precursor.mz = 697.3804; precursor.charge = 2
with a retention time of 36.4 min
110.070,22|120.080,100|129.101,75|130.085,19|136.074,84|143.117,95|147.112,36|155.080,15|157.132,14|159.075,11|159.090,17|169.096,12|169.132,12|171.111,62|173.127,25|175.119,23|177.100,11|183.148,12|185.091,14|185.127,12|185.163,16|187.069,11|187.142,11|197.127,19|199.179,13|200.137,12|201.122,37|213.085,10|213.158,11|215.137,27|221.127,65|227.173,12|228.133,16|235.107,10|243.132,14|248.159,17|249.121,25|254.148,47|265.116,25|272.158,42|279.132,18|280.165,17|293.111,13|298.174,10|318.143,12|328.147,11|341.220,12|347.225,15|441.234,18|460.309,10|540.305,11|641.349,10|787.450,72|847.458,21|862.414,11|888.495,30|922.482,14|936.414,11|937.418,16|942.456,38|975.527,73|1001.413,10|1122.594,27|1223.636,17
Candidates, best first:
1. GITFSTPTEIVTK	confident
Monoisotopic mass: 1392.7500 Da; Mass error: -2.7 ppm; Intensity explained: 64%; Cleavages seen: 9 of 12; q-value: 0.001; Observed mass: 1392.746 Da
Identified fragments: 147.112: y1, 248.159: y2, 347.225: y3, 460.309: y4, 787.450: y7, 888.495: y8, 975.527: y9, 1122.594: y10, 1223.636: y11, 171.111: b2, 272.158: b3, 129.101: y1-H2O, 130.085: y1-NH3, 254.148: b3-H2O, 143.117: a2, 173.127: internal VT-CO, 185.163: internal IV-CO, 187.142: internal IT-CO, 197.127: internal IT-H2O, 201.122: internal VT, 213.158: internal IV, 215.137: internal IT, 221.127: internal TF-CO, 235.107: internal FS, 243.132: internal EI, 249.121: internal TF, 328.147: internal PTE, 441.234: internal PTEI, 641.349: internal PTEIVT, 120.080: imm F

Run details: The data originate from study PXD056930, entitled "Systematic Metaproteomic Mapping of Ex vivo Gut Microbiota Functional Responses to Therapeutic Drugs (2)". Sample conditions: organism: human gut metagenome; material: feces (ex vivo cultured gut microbiota). Digestion of the proteins employed trypsin. The peptide ions were fragmented by HCD; the mass spectrometer was Orbitrap Exploris 480.